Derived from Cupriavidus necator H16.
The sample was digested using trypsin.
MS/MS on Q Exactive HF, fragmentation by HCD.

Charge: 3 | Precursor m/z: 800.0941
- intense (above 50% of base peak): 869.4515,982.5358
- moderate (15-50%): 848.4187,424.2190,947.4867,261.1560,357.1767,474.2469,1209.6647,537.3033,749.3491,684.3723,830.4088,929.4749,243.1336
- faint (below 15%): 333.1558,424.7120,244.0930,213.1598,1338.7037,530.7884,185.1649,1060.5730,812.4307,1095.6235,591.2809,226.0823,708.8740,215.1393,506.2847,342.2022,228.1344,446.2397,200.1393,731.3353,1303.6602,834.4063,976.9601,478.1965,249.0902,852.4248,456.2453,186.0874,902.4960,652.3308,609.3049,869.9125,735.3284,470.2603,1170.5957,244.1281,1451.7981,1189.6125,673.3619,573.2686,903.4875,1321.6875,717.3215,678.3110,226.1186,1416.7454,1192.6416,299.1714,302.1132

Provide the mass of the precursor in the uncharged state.
The value is 2397.260 Da, the product of (m/z − 1.00728) and 3.

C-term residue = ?
Lysine, symbol K.

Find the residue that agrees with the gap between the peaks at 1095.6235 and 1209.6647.
The distance between the peaks is 114.0412, which fits the residue mass of asparagine (N), 114.0429.

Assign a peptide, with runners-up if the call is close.
ITM[Oxidation]TQSAVVLENLIGQFLYNK [99%]

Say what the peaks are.
869.4515: y7 | 982.5358: y8 | 848.4187: b8 | 424.2190: y3 | 947.4867: b9 | 261.1560: y2 | 357.1767: LEN internal | 1209.6647: y10 | 537.3033: y4 | 749.3491: b7 | 684.3723: y5 | 830.4088: b8-H2O | 929.4749: b9-H2O | 243.1336: LE internal | 333.1558: GQF internal | 244.0930: EN internal | 213.1598: VL internal | 1338.7037: y11 | 185.1649: VL-CO internal | 1060.5730: b10 | 812.4307: y6 | 1095.6235: y9 | 591.2809: b5 | 226.0823: EN-H2O internal | 215.1393: b2 | 342.2022: VLE internal | 228.1344: NL internal | 446.2397: IGQF internal | 200.1393: NL-CO internal | 731.3353: b7-H2O | 1303.6602: b12 | 478.1965: TM[Oxidation]TQ internal | 249.0902: TM[Oxidation] internal | 852.4248: y7-NH3 | 456.2453: VLEN internal | 186.0874: GQ internal | 470.2603: LENL internal | 244.1281: y2-NH3 | 1451.7981: y12 | 1189.6125: b11 | 573.2686: b5-H2O | 1321.6875: y11-NH3 | 678.3110: b6 | 1416.7454: b13 | 1192.6416: y10-NH3 | 299.1714: IGQ internal

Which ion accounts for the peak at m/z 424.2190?
m/z: 424.2190 | Ion: y3 | Description: the last 3 residues (YNK), charge 1+

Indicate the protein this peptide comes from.
ABC-type transporter, periplasmic component involved in toluene tolerance (ttg2C, Q0K678), residues 128 to 148.

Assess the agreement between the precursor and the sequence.
The calculated m/z is 800.0944, so the error is -0.4 ppm.

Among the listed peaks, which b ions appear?
b2, b5, b6, b7, b8, b9, b10, b11, b12 and b13.